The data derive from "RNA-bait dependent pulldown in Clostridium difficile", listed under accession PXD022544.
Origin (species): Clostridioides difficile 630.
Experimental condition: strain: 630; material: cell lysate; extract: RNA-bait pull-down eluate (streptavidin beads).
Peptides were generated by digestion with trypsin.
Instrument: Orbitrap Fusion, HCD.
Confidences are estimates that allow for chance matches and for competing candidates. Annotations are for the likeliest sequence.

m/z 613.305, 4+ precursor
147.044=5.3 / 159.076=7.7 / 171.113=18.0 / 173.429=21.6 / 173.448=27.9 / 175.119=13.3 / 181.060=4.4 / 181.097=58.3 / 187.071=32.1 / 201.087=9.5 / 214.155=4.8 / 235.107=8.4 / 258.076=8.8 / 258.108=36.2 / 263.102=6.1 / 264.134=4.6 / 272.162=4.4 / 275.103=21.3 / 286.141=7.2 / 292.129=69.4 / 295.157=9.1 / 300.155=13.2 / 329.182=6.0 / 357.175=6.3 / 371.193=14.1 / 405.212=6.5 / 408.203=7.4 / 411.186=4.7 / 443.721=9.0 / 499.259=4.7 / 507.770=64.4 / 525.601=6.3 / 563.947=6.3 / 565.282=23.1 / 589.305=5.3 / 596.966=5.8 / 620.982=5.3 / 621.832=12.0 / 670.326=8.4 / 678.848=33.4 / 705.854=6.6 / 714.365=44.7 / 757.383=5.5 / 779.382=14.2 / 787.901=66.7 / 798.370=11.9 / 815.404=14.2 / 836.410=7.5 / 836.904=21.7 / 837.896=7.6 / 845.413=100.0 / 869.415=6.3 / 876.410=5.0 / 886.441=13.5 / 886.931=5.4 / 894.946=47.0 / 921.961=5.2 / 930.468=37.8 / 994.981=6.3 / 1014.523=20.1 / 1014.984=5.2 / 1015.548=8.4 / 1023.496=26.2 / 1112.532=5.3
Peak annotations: y1 +R = 175.119; y4 +ERE = 589.305; y4++ = 295.157; y6 +PE = 815.404; y6++ = 408.203; y7 +A = 886.441; y7++ = 443.721; y8 +K = 1014.523; y8++ = 507.770; y9++ +D = 565.282; y10++ +I = 621.832; y11++ +N = 678.848; y12++ +A = 714.365; y13++ +F = 787.901; y13+++ = 525.601; y14++ +D = 845.413; y14+++ = 563.947; y15++ +V = 894.946; y15+++ = 596.966; y16++ +A = 930.468; y17++ +E = 994.981; b2 +YQ = 292.129; b3 +L = 405.212; b8 = 876.410; y6-NH3 = 798.370; y7-NH3 = 869.415; y8-NH3++ = 499.259; y9-NH3 = 1112.532; y11-NH3++ = 670.326; y12-NH3++ = 705.854; y13-NH3++ = 779.382; y14-H2O++ = 836.410; y14-NH3++ = 836.904; y16-NH3++ = 921.961; y18-NH3++ = 1014.984; b2-NH3 = 275.103; a2 = 264.134; GE-CO internal = 159.076; LG internal = 171.113; GE internal = 187.071; EA internal = 201.087; DF-CO internal = 235.107; GEA internal = 258.108; DF internal = 263.102; AVD internal = 286.141; LGE internal = 300.155; GEAV internal = 357.175; LGEA internal = 371.193
Best hit: YQLGEAVDFANIDKAPEERER 99%
Matched intensity: 82% | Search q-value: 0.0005 | Protein match: Elongation factor Tu (tuf1, Q18CE4) | Residues: 40-60 | Taxon: Clostridioides difficile